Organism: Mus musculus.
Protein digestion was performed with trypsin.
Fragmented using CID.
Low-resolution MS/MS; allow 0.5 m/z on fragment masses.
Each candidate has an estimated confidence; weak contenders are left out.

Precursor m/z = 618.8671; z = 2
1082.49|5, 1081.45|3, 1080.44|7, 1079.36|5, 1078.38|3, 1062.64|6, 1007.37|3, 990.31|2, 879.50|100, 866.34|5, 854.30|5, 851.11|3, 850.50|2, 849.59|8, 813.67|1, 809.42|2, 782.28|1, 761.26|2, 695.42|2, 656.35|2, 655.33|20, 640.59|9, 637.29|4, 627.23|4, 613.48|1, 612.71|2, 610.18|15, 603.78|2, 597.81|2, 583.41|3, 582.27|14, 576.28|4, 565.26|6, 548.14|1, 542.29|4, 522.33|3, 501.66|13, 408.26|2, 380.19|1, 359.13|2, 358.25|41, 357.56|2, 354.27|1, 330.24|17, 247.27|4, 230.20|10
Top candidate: [TMT6plex]-QPSIPGGPVR
Assignment confidence: 99%
PTMs: a TMT 6/10/11-plex tag on the N-terminus
Calculated mass: 1235.7189 Da
Mass error: +0.6 ppm
Backbone bonds with an ion: 6 of 9
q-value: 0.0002
Neutral mass: 1235.720 Da
Assignments: y6 at 582.27, y9 at 879.50, b1 at 358.25, b3 at 542.29, b4 at 655.33, b6 at 809.42, b7 at 866.34, b9 at 1062.64, y6-NH3 at 565.26, b4-H2O at 637.29, b7-NH3 at 849.59, a1 at 330.24, precursor-H2O++ at 610.18, b1 isotope at 359.13, y6 isotope at 583.41, b4 isotope at 656.35, b7-NH3 isotope at 850.50